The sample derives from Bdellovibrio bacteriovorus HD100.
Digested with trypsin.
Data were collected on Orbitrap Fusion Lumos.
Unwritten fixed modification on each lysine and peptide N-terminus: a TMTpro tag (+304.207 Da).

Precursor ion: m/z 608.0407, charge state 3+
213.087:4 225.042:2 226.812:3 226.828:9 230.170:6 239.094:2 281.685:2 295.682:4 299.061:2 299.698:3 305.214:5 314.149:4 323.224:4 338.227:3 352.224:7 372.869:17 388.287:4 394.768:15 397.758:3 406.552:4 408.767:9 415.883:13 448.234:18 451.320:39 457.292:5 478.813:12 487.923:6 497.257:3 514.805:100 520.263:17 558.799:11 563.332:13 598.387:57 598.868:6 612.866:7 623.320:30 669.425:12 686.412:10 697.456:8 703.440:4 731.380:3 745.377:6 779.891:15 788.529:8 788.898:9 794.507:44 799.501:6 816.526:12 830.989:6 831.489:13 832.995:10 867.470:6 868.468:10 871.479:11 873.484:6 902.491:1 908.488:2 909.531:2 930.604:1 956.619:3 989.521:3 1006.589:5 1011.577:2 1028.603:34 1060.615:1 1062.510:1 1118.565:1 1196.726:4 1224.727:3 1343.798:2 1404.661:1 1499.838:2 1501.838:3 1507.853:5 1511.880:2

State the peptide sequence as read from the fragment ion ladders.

The precursor has m/z 608.0407 and charge 3+, which gives a neutral mass of 1821.100 Da.

y ladder as read from the C-terminus, with water plus a proton (19.018) as the base:
y1 451.320: +432.302 = K(+304.21)
y2 598.387: +147.067 = F
y3 697.456: +99.069 = V
y4 794.507: +97.051 = P
y5 909.531: +115.024 = D
y6 1006.589: +97.058 = P
Whole peptide (MH+) minus the last y ion: 815.52 = a gap that this step does not resolve

b ions read from the N-terminal end; the starting point is a proton (1.007):
b? 703.440: +702.433 = a gap that this step does not resolve
b? 816.526: +113.086 = L/I
b? 1028.603: +212.077 = tentatively D + P, order unknown
b? 1224.727: +196.124 = tentatively P + V, order unknown
From the last b ion up to MH+ less water: 579.37 = tentatively F + K(+304.21), order unknown

Combined: [gap 702.433]LPDPVFK. These steps give only the mass of each gap. Each L may be isoleucine.

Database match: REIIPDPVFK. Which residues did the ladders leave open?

The gap of 702.433 is (tmtpro)-REI, calculated 702.435.
Calculated mass 1821.101 Da; observed 1821.100 Da.

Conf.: confident, 99%
Peak annotations:
y1	451.320
y2	598.387
y2++	299.698
y3	697.456
y4	794.507
y4++	397.758
y5	909.531
y6	1006.589
b2++	295.682
b3	703.440
b3++	352.224
b4	816.526
b4++	408.767
b5++	457.292
b6	1028.603
b6++	514.805
b7++	563.332
b8	1224.727
b8++	612.866
y9-H2O	1343.798
b4-NH3	799.501
b6-NH3	1011.577
a4	788.529
a8	1196.726
internal PD	213.087
tag ion	305.214